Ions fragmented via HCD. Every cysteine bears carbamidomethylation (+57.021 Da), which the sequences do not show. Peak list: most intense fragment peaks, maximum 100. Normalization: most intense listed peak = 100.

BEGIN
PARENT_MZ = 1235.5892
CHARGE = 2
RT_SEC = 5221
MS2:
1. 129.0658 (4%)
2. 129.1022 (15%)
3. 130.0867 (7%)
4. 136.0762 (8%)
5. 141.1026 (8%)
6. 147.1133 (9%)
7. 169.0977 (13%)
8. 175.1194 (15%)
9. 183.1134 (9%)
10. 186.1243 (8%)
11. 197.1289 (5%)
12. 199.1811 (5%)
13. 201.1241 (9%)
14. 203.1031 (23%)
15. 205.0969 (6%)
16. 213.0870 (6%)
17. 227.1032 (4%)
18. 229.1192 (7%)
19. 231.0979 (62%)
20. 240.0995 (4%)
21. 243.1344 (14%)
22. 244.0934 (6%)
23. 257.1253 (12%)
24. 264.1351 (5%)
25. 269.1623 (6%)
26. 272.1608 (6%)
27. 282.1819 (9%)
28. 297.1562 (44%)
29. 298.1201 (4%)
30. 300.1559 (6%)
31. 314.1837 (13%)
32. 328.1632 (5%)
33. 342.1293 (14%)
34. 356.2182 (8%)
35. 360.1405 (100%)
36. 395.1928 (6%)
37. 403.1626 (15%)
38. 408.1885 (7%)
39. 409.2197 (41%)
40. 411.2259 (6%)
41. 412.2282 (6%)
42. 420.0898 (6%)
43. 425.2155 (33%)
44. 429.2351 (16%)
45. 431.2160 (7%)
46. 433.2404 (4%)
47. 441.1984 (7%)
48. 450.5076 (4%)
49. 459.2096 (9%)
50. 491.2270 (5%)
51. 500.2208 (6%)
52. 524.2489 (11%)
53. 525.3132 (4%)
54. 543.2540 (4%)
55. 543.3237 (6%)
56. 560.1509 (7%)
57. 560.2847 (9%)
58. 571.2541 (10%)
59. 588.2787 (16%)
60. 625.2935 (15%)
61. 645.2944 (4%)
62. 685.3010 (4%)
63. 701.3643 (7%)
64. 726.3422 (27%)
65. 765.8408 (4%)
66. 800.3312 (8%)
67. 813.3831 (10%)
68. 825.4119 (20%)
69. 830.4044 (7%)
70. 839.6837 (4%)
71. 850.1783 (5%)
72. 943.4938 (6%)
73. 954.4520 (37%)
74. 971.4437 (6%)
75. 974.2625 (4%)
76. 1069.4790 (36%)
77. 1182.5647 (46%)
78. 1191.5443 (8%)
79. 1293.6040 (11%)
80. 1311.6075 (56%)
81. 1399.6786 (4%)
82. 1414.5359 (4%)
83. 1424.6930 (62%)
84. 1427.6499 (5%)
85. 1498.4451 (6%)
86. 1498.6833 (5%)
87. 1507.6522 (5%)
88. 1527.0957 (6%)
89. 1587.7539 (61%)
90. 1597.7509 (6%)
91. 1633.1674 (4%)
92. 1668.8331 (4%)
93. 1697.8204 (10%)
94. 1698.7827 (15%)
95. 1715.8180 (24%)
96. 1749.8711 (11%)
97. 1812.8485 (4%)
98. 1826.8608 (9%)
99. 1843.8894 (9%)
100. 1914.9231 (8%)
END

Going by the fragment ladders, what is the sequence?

The precursor appears at m/z 1235.5892 with charge 2+; its neutral mass is 2469.164 Da.

y series, C-terminal end first, starting from the mass of water plus a proton (19.018):
y1 175.1194: +156.1016 = R
y3 409.2197: +234.1003 = a gap (could be A + Y, or F + S, or H + P, in either order)
y4 524.2489: +115.0292 = D
y5 625.2935: +101.0446 = T
y6 726.3422: +101.0487 = T
y7 825.4119: +99.0697 = V
y8 954.4520: +129.0401 = E
y9 1069.4790: +115.0270 = D
y10 1182.5647: +113.0857 = L/I
y11 1311.6075: +129.0428 = E
y12 1424.6930: +113.0855 = L/I
y13 1587.7539: +163.0609 = Y
y14 1715.8180: +128.0641 = Q
y15 1843.8894: +128.0714 = Q
y16 1914.9231: +71.0337 = A
End of the y ladder to MH+: 555.25 = a gap, not read here

b ladder, read from the N-terminal end, beginning with a proton (1.007):
b2 231.0979: +230.0906 = a gap (could be E + T, or M + V, in either order)
b3 360.1405: +129.0426 = E
b4 459.2096: +99.0691 = V

Across the two ladders, b 459.2096 to the complement of y 1914.9231: 97.05 = P

Sequence with mass gaps: [230.0906 Da]EVPAQQYLELDEVTTD[234.1003 Da]R. L = Leu or Ile.

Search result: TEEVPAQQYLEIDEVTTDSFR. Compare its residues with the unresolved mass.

230.0906: TE, 230.090 by calculation
234.1003: SF, 234.100 by calculation
The peptide's calculated mass is 2469.155 Da.

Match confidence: high, 99%
Peak labels: immonium Y 136.08 | internal PA-CO 141.10 | internal PA 169.10 | y1 175.12 | internal VT-H2O 183.11 | internal VP 197.13 | internal VT 201.12 | a2 203.10 | b2-H2O 213.09 | internal EV 229.12 | b2 231.10 | internal LE 243.13 | internal QQ 257.13 | internal PAQ 297.16 | internal AQQ 328.16 | b3-H2O 342.13 | internal LEI 356.22 | b3 360.14 | y3 409.22 | internal PAQQ 425.22 | a4 431.22 | b4-H2O 441.20 | b4 459.21 | internal AQQY 491.23 | y4 524.25 | internal PAQQY 588.28 | y5 625.29 | internal PAQQYL 701.36 | y6 726.34 | y7 825.41 | y8 954.45 | y9 1069.48 | y10 1182.56 | y11-H2O 1293.60 | y11 1311.61 | y12 1424.69 | y13 1587.75 | y14-NH3 1698.78 | y14 1715.82 | y15-NH3 1826.86 | y15 1843.89 | y16 1914.92